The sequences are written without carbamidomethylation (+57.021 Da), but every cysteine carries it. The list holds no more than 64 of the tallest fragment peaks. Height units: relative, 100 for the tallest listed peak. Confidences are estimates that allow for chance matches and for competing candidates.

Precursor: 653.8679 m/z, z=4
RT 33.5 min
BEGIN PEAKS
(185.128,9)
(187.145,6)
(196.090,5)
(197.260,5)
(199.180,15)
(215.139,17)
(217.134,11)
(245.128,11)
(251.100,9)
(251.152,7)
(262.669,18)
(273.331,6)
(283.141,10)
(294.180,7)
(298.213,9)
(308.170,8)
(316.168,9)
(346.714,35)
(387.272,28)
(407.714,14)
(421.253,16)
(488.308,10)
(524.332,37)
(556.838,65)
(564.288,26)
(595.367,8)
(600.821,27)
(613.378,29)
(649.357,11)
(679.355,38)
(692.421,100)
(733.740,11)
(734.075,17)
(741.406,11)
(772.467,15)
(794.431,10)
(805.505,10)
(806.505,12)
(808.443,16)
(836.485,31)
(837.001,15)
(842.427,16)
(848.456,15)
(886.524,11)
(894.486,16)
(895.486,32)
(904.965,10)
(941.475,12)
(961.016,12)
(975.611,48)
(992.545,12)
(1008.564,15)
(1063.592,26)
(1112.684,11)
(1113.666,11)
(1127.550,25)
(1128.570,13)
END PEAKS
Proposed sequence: ATQLHQYVEGFLLHGLLPAHVIR
P(correct): 99%
Modifications: none | Matched intensity: 62% | Bonds covered: 13 of 22 | Protein match: Malignant fibrous histiocytoma-amplified sequence 1 (MFHAS1, Q9Y4C4)
Fragment ions:
  387.272 y3
  524.332 y4
  262.669 y4++
  595.367 y5
  692.421 y6
  346.714 y6++
  805.505 y7
  975.611 y9
  488.308 y9++
  1112.684 y10
  556.838 y10++
  613.378 y11++
  836.485 y15++
  733.740 y19+++
  679.355 b6
  842.427 b7
  941.475 b8
  1127.550 b10
  961.016 b17++
  283.141 b3-H2O
  895.486 b16-H2O++
  649.357 precursor-H2O++++
  251.152 int LH
  308.170 int LHG
  421.253 int LLHG
  734.075 y19+++ 13C

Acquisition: The sample derives from Homo sapiens. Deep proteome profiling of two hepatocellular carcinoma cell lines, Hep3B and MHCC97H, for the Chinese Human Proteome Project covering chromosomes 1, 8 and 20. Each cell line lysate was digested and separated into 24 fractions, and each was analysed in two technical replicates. The sample: run type: fraction series; strain: MHCC97H; material: cells; health: hepatocellular carcinoma; method: Q Exactive, data-dependent LC-MS/MS; fraction: fraction 22. The fragments were produced by HCD.